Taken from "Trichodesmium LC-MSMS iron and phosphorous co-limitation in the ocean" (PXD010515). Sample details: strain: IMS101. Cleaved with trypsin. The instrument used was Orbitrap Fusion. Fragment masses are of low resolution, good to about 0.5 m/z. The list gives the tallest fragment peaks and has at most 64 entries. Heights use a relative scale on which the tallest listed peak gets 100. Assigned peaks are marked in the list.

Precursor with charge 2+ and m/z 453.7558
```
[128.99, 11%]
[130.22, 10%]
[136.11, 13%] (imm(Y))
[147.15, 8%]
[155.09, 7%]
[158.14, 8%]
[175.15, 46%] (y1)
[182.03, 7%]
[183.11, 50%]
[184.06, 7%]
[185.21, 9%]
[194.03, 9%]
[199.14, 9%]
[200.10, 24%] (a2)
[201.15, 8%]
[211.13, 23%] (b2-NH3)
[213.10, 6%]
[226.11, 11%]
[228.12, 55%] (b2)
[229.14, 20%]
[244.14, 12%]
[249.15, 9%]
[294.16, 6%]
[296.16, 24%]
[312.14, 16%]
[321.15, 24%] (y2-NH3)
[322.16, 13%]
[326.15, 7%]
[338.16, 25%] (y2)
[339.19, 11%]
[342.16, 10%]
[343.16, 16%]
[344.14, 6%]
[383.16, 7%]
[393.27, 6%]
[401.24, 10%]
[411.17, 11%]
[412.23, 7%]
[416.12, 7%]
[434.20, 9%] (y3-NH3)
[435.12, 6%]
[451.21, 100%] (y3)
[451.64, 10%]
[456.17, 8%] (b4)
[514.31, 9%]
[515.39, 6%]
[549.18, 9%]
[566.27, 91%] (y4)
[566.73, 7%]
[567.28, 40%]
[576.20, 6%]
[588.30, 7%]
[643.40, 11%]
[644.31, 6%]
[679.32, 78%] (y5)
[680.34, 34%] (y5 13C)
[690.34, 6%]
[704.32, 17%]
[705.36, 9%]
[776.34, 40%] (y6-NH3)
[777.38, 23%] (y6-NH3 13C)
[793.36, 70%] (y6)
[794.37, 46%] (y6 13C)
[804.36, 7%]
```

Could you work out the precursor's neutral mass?
905.497 Da, i.e. (m/z − 1.00728) × 2.

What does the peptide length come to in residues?
7 residues.

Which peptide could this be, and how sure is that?
LNIDLYR 99%

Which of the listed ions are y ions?
y1, y2, y3, y4, y5 and y6.

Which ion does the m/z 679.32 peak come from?
Ion y5 is the peak at m/z 679.32: the last 5 residues (IDLYR), charge 1+.

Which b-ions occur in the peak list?
b2 and b4.